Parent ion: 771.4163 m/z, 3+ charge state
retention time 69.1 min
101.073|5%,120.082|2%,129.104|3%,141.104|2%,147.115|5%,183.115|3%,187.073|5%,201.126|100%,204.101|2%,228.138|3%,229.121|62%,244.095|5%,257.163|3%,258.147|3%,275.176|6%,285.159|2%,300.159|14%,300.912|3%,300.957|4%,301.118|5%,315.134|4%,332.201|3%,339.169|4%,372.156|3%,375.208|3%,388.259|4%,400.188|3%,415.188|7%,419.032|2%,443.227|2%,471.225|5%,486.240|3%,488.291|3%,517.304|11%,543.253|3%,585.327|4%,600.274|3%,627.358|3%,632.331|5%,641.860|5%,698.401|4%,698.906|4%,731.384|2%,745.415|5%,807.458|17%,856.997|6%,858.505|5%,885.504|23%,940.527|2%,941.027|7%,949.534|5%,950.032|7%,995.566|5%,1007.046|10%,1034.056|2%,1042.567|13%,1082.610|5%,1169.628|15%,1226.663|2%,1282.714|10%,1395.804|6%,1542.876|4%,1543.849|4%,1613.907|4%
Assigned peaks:
Q immonium: 101.073
F immonium: 120.082
y1-H2O: 129.104
y1: 147.115
internal AD: 187.073
a2: 201.126
internal GVA: 228.138
b2: 229.121
internal DQ: 244.095
y2-H2O: 257.163
y2-NH3: 258.147
y2: 275.176
internal QGV: 285.159
b3: 300.159
internal DQG: 301.118
internal ADQ: 315.134
internal AFL: 332.201
internal ADQG: 372.156
internal GVAF: 375.208
y3: 388.259
internal DQGV: 400.188
b4: 415.188
y4: 517.304
b5: 543.253
y10(2+): 585.327
b6: 600.274
y5: 632.331
y11(2+): 641.860
y12(2+): 698.401
y12(2+) M+1: 698.906
y6: 745.415
y14(2+): 807.458
y15(2+): 856.997
y7: 858.505
y16(2+): 885.504
y17-H2O(2+): 940.527
y17-NH3(2+): 941.027
y17(2+): 949.534
y17(2+) M+1: 950.032
y8: 995.566
y18(2+): 1007.046
y19-NH3(2+): 1034.056
y19(2+): 1042.567
y9: 1082.610
y10: 1169.628
y11: 1282.714
y12: 1395.804
y13: 1542.876
y14: 1613.907
Ranking: {"DLADQGVAFLISSHLLDELQK": "very high"}
Mods: none; Molecular formula: C103H166N26O34; Theoretical neutral mass: 2311.2060 Da; Precursor mass error: +9.1 ppm; Share of listed intensity explained: 91%; Bond coverage: 19 of 20; Measured neutral mass: 2311.227 Da

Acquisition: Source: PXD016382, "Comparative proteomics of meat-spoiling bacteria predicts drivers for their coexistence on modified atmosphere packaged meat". Proteolysis was carried out with trypsin. Fragmentation by HCD; spectra measured on Q Exactive HF-X.